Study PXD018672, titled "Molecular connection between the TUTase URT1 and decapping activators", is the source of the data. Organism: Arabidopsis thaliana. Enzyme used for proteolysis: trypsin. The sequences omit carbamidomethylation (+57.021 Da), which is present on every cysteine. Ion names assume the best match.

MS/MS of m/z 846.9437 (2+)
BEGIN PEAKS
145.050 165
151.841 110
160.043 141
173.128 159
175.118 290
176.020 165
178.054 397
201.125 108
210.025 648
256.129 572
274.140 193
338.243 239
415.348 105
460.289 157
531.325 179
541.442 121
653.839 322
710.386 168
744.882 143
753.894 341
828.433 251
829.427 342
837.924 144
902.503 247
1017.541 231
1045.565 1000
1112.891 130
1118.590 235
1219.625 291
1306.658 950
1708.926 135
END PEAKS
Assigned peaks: 1306.658 y12, 256.129 b3-H2O, 753.894 y14++, 653.839 y12++, 1219.625 y11, 175.118 y1, 902.503 y8, 1118.590 y10, 1017.541 y9, 274.140 b3, 531.325 y5, 710.386 y13++, 173.128 internal SI-CO, 460.289 y4, 837.924 prec-H2O++, 744.882 y14-H2O++, 201.125 internal SI
Proposed sequence: VSSISTTDENKASVVR
P(correct): 0.99
Modified residues: none; Chemical formula: C69H121N21O28; Theoretical neutral mass: 1691.8690 Da; Explained intensity: 55%; Backbone bonds with an ion: 10 of 15